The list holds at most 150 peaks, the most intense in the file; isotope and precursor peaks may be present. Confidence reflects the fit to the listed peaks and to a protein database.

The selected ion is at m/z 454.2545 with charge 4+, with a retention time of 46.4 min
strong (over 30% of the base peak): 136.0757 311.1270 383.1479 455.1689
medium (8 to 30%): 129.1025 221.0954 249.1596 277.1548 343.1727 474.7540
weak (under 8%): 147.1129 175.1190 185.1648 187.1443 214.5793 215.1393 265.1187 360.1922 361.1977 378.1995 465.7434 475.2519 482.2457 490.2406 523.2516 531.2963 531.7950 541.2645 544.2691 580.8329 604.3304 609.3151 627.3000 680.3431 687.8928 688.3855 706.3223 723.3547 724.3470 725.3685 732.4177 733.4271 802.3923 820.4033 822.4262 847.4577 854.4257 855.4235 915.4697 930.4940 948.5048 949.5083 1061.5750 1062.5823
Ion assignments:
147.1129 y1
604.3304 y5
732.4177 y6
847.4577 y7
948.5048 y8
474.7540 y8++
1061.5750 y9
531.2963 y9++
580.8329 y10++
687.8928 y12++
277.1548 b2
541.2645 b4
129.1025 y1-H2O
930.4940 y8-H2O
465.7434 y8-H2O++
523.2516 b4-H2O
249.1596 a2
360.1922 int. LYT-H2O
378.1995 int. LYT
136.0757 immonium Y
475.2519 y8++ isotope
531.7950 y9++ isotope
733.4271 y6 isotope
949.5083 y8 isotope
1062.5823 y9 isotope
Top candidate: YLYTLVITDKEKAEK 99%
PTMs: none
Theoretical neutral mass: 1812.9873 Da
Precursor error: +0.9 ppm
Intensity explained: 31%
Bond coverage: 10 of 14
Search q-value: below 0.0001
Organism: Mus musculus
Measured neutral mass: 1812.989 Da
Likely interfering peptide: RADFHVGAHVNTFWR, charge 4, m/z 453.98; its peaks: y1 175.1190, b3 343.1727, y2 361.1977, b4 490.2406, y4 609.3151, b5 627.3000, y5 723.3547, y6 822.4262, b8 854.4257

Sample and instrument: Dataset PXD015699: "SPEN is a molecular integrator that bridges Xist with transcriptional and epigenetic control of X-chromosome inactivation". Species of origin: Mus musculus. Recorded for this sample: material: nuclear extract; extract: GFP-trap immunoprecipitate. The enzyme used for digestion was trypsin. Setup: Q Exactive HF-X, HCD.